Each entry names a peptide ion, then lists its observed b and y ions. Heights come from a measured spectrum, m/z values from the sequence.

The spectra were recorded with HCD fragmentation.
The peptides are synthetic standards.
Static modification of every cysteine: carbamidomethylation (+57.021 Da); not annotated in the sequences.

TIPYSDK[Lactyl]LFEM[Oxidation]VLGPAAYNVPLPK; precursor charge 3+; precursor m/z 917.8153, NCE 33
147.113 16 y1
215.139 31 b2
244.166 81 y2
454.302 100 y4
535.306 24 y10(2+)
667.414 21 y6
830.477 39 y7
901.514 35 y8
972.551 10 y9
1069.604 60 y10
1126.625 82 y11
1198.098 13 b21(2+)
1239.710 30 y12

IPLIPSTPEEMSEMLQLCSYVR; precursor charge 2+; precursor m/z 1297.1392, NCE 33
175.119 15 y1
211.144 100 b2
324.228 97 b3
437.312 22 b4
524.283 10 y4
684.313 13 y5
797.397 10 y6
925.456 10 y7
936.420 5 y15(2+)
1038.540 12 y8
1169.581 10 y9
1298.623 5 y10
1385.655 12 y11
1516.696 10 y12
1645.738 8 y13
1871.834 21 y15

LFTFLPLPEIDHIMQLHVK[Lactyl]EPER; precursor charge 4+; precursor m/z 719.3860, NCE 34
175.119 27 y1
261.160 40 b2
362.207 23 b3
401.214 34 y3
483.754 10 y7(2+)
509.276 5 b4
530.257 13 y4
649.332 8 y15(3+)
669.845 8 y10(2+)
681.682 100 y16(3+)
719.377 65 y17(3+)
726.387 12 y11(2+)
730.373 31 y5
751.728 10 y18(3+)
789.423 5 y19(3+)
794.917 30 y12(2+)
829.441 27 y6
852.430 16 y13(2+)
908.972 18 y14(2+)
966.500 37 y7
1022.020 93 y16(2+)
1078.562 17 y17(2+)
1079.584 21 y8
1127.089 33 y18(2+)
1183.630 6 y19(2+)
1207.643 17 y9
1338.683 31 y10
1451.767 11 y11
1588.826 6 y12

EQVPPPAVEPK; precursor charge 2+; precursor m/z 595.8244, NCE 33
147.113 5 y1
244.166 29 y2
258.108 54 b2
272.160 6 y5(2+)
320.687 4 y6(2+)
357.177 9 b3
369.213 17 y7(2+)
373.208 1 y3
417.740 39 y8(2+)
472.277 3 y4
543.314 2 y5
640.366 18 y6
737.419 35 y7
834.472 100 y8
933.540 10 y9
947.483 2 b9

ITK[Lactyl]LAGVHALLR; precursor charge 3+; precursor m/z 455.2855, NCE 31
144.605 2 y2(2+)
175.119 100 y1
215.139 54 b2
288.203 22 y2
300.192 15 b5(2+)
305.195 24 y5(2+)
354.729 7 y6(2+)
383.240 40 y7(2+)
401.287 28 y3
415.255 41 b3
418.759 85 y8(2+)
472.324 69 y4
475.301 81 y9(2+)
482.285 5 b9(2+)
575.359 72 y10(2+)
609.383 88 y5
625.883 51 y11(2+)
708.452 4 y6
765.473 50 y7
836.510 87 y8
949.594 65 y9
1076.646 7 b10
1149.710 2 y10

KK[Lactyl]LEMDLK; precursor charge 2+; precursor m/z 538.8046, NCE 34
147.113 79 y1
260.197 100 y2
329.218 42 b2
351.696 2 b5(2+)
375.224 10 y3
409.210 8 b6(2+)
442.302 27 b3
506.264 18 y4
571.345 9 b4
635.307 19 y5
702.385 9 b5
748.391 71 y6
817.412 56 b6
930.496 8 b7

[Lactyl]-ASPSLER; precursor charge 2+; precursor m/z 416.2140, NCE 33
144.066 1 b1
175.119 100 y1
231.098 2 b2
301.169 52 y5(2+)
304.162 23 y2
344.685 2 y6(2+)
417.246 50 y3
504.278 55 y4
601.330 63 y5
688.362 25 y6

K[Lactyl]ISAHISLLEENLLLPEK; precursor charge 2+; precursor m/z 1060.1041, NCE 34
147.113 45 y1
276.155 22 y2
314.207 22 b2
722.420 50 b6
809.452 37 b7
1164.662 100 b10

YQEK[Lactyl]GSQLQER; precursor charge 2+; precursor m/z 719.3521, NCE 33
175.119 37 y1
292.129 51 b2
304.162 12 y2
421.172 18 b3
432.220 19 y3
509.270 4 y8(2+)
545.304 17 y4
621.288 3 b4
673.363 13 y5
760.395 19 y6
817.416 100 y7
1017.532 56 y8
1146.575 97 y9
1274.634 2 y10

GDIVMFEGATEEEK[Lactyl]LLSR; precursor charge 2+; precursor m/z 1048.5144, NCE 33
173.056 23 b2
175.119 56 y1
262.151 100 y2
375.235 62 y3
488.319 46 y4
1304.669 67 y11